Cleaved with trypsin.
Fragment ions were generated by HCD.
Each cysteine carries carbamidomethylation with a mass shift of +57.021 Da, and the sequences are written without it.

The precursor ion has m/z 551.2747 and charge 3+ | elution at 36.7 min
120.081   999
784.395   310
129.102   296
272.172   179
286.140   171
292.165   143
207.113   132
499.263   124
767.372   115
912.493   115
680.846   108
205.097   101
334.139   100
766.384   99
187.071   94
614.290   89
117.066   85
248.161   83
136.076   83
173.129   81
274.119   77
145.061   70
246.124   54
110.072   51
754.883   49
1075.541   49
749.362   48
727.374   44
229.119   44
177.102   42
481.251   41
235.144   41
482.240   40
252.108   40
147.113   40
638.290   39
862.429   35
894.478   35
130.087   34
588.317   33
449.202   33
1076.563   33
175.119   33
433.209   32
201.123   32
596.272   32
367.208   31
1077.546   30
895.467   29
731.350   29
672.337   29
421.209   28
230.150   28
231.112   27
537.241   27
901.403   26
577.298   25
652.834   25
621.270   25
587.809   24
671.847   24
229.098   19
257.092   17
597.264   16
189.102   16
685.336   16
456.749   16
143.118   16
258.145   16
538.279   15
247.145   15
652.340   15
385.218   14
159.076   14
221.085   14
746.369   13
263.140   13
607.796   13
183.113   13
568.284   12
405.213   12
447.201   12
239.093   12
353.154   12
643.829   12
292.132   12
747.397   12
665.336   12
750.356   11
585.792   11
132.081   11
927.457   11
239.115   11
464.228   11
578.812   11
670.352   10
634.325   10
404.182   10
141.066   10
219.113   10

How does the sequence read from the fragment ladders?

The precursor at m/z 551.2747 with charge 3+ has a neutral mass of 1650.802 Da.

y ions, from the C-terminus, starting at water plus a proton (19.018):
y1 147.113: +128.095 = K
y2 248.161: +101.048 = T
y3 385.218: +137.057 = H
y4 499.263: +114.045 = N
y5 614.290: +115.027 = D
y6 727.374: +113.084 = L/I
y7 784.395: +57.021 = G
y8 912.493: +128.098 = K
y9 1075.541: +163.048 = Y
What remains between the final y ion and the whole peptide (MH+)? 576.27 = an unread stretch

b ions: N-terminus first, starting mass one proton (1.007):
b2 145.061: +144.054 = a gap (could be G + S, in either order)
b3 292.132: +147.071 = F

From b 292.132, y 1075.541 and the neutral mass: 285.14 = a gap (could be E + R, or V + W, in either order)

Reading, N- to C-terminus: [gap 144.054]F[gap 285.14]YKGLDNHTK (unresolved stretches are given as masses). Read L as L or I.

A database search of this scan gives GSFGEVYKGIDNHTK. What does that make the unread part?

Gap 144.054 -> GS (144.053)
Gap 285.14 -> GEV (285.132)
The whole peptide comes to 1650.800 Da, against 1650.802 measured.

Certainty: near certain, 99%
Interpreted peaks: 110.072: imm(H) | 117.066: a(2) | 120.081: imm(F) | 129.102: y(1)-H2O | 130.087: y(1)-NH3 | 136.076: imm(Y) | 145.061: b(2) | 147.113: y(1) | 159.076: int GE-CO | 177.102: int FG-CO | 187.071: int GE | 201.123: int EV-CO | 205.097: int FG | 229.119: int EV | 230.150: y(2)-H2O | 235.144: int VY-CO | 239.115: int HT | 248.161: y(2) | 252.108: int NH | 263.140: int VY | 274.119: b(3)-H2O | 286.140: int GEV | 292.132: b(3) | 292.165: int YK | 334.139: int FGE | 353.154: int NHT | 367.208: y(3)-H2O | 385.218: y(3) | 433.209: int FGEV | 449.202: int GEVY | 456.749: y(8)++ | 481.251: y(4)-H2O | 482.240: y(4)-NH3 | 499.263: y(4) | 538.279: y(9)++ | 568.284: b(11)-H2O++ | 578.812: y(10)-H2O++ | 587.809: y(10)++ | 596.272: y(5)-H2O | 597.264: y(5)-NH3 | 614.290: y(5) | 643.829: y(11)-NH3++ | 652.340: y(11)++ | 671.847: y(12)-H2O++ | 672.337: y(12)-NH3++ | 680.846: y(12)++ | 727.374: y(6) | 766.384: y(7)-H2O | 767.372: y(7)-NH3 | 784.395: y(7) | 894.478: y(8)-H2O | 895.467: y(8)-NH3 | 912.493: y(8) | 1075.541: y(9)